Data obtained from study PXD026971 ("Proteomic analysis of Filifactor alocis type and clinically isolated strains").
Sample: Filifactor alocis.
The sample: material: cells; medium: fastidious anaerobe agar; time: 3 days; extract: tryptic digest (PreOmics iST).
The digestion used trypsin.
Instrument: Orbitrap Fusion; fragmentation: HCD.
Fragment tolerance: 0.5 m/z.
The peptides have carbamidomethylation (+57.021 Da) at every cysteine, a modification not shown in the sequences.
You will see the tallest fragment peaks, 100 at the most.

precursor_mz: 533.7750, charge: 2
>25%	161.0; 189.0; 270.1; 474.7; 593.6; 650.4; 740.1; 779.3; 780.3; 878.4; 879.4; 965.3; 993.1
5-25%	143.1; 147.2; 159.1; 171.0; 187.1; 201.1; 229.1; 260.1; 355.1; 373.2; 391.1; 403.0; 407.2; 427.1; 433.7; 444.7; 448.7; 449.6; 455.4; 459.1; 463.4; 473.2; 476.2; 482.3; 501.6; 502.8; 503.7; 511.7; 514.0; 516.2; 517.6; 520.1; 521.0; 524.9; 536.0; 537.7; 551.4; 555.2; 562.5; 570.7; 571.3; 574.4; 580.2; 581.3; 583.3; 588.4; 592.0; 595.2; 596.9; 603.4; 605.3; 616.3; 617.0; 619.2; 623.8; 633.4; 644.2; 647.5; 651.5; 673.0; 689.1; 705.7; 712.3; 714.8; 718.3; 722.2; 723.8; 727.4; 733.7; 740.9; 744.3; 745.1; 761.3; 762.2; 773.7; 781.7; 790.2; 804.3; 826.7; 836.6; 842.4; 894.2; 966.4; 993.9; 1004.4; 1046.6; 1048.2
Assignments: 260.1 = y2 +LK, 407.2 = y3 +F, 650.4 = y5 +NE, 779.3 = y6 +E, 878.4 = y7 +V, 965.3 = y8 +S, 189.0 = b2 +TS, 761.3 = y6-H2O, 171.0 = b2-H2O, 270.1 = b3-H2O, 790.2 = b7-NH3, 161.0 = a2, 524.9 = precursor-H2O++, 651.5 = y5 M+1, 780.3 = y6 M+1, 879.4 = y7 M+1, 966.4 = y8 M+1
Potential peptides:
- TSVENEFLK [secure]
Mods: none
Precursor mass error: +1.1 ppm
Bond coverage: 6 of 8
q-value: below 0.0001
Taxon: Filifactor alocis
Precursor neutral mass: 1065.535 Da